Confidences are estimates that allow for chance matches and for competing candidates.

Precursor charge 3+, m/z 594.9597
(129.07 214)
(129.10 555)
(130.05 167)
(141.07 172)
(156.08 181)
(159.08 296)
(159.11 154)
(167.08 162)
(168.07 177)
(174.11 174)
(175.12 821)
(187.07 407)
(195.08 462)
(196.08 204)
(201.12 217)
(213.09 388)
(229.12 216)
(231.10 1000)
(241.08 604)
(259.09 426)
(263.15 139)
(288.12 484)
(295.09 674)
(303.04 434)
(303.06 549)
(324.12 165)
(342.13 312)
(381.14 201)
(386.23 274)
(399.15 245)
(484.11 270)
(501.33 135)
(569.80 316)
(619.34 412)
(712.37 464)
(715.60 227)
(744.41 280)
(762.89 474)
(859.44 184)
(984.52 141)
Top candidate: EETGEVHEEELVARR
Confidence: 0.90
Mods: none; Theoretical neutral mass: 1781.8544 Da; Backbone bonds with an ion: 6 of 14; Protein: Neurotensin/neuromedin N (NTS, P30990); Position in protein: 73-87; Cleavage: one end was not made by the enzyme; Residues whose order the peaks leave open: G4-E5, H7-L11, V12-R14
Interpreted peaks:
* 141.07 = internal-TG-H2O
* 159.08 = internal-TG
* 175.12 = y_1+
* 187.07 = internal-GE
* 201.12 = internal-EV-CO
* 229.12 = internal-EV
* 231.10 = a_2+
* 241.08 = b_2-H2O+
* 259.09 = b_2+
* 288.12 = internal-ETG
* 342.13 = b_3-H2O+
* 399.15 = b_4-H2O+
* 501.33 = y_4+
* 569.80 = y_9++
* 619.34 = y_10++
* 712.37 = y_12++
* 762.89 = y_13++
* 984.52 = y_8-NH3+

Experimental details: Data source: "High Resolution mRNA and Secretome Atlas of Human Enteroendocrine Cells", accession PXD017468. The sample comes from Homo sapiens. Sample conditions: material: organoid conditioned medium; treatment: forskolin; dose: 10 µM; time: 24 h secretion after 5 days differentiation; extract: 10 kDa filtrate, endogenous peptides. The peptides come from proteins digested with trypsin. The fragmentation method was HCD, and the measurements were made on Q Exactive HF.